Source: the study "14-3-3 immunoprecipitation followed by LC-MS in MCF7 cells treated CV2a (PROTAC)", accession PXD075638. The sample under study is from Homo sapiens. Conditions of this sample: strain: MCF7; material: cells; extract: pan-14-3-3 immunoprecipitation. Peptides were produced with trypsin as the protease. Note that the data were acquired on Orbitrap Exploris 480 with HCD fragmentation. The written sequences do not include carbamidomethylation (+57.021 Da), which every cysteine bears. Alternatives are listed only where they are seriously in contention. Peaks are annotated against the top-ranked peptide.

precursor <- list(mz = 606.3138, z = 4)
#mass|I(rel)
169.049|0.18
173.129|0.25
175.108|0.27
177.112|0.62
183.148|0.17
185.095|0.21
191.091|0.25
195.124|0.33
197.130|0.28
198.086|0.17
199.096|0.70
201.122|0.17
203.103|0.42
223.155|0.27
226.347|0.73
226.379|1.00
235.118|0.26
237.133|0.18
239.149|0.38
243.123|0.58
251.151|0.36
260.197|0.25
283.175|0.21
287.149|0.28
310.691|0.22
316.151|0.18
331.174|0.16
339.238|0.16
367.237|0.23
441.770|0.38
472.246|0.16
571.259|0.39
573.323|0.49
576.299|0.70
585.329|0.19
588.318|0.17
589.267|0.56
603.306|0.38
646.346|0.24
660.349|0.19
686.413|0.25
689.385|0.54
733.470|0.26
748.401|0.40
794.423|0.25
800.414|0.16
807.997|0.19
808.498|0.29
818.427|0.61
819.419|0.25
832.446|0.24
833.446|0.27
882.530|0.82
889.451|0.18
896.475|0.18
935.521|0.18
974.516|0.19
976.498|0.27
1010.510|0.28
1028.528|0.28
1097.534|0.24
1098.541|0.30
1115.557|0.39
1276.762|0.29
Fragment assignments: 260.20 is y2 +LK | 576.30 is y5 +SND | 689.39 is y6 +I | 818.43 is y7 +E | 976.50 is y9 +SA | 472.25 is b4 | 585.33 is b5 +L | 603.31 is b10++ | 800.41 is y7-H2O
Possible identities:
#1 KVEDLKTEDFIQSAEISNDLK	0.90
Precursor error: -0.6 ppm
Cleavages seen: 8 of 20
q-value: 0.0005
Species: Homo sapiens
Observed mass: 2421.226 Da
Order not fixed by the main ion series: K1-D4, K6-F10, I11-Q12, S13-A14, S17-D19, L20-K21